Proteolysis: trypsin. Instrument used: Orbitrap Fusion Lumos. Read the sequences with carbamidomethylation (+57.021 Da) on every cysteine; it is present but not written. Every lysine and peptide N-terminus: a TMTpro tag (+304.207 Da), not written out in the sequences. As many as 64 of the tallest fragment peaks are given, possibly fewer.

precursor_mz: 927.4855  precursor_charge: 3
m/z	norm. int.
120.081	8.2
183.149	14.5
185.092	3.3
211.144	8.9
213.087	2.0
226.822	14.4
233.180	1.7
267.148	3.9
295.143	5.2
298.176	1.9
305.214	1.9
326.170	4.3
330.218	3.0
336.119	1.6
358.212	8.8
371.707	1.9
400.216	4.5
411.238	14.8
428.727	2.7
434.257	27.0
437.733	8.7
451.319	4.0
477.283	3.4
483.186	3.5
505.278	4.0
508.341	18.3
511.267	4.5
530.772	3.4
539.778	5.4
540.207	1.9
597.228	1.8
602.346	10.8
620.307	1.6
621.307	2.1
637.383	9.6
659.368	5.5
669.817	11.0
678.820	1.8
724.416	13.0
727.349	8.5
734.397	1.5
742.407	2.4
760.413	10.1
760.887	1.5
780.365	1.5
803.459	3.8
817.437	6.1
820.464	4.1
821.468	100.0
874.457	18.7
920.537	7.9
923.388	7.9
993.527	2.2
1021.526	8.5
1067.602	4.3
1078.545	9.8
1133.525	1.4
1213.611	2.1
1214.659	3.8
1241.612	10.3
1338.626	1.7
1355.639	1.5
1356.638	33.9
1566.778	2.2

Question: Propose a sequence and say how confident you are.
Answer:
1) EPAGTGGFGYDPIFFVPSEGK [0.99]

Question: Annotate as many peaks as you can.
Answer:
y5+ 821.468
b11+ 1356.638
b1+ 434.257
b7+ 874.457
y2+ 508.341
y5++ 411.238
internal PI-CO 183.149
y4+ 724.416
b3+ 602.346
b10+ 1241.612
b5+ 760.413
b9+ 1078.545
y3+ 637.383
internal PI 211.144
internal PIF 358.212
b8+ 1021.526
immonium F 120.081
y6+ 920.537
b6+ 817.437
b4+ 659.368
internal FF 295.143
y7+ 1067.602
internal DPI 326.170
internal PIFF 505.278
y1+ 451.319
internal FF-CO 267.148
y5-H2O+ 803.459
internal FGYD 483.186
internal PS 185.092
b5-H2O+ 742.407
a8+ 993.527
b13+ 1566.778
a10+ 1213.611
internal DP 213.087
intact tag 305.214
b11-H2O+ 1338.626
internal GYD 336.119

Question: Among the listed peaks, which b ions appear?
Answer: b1, b3, b4, b5, b6, b7, b8, b9, b10, b11 and b13.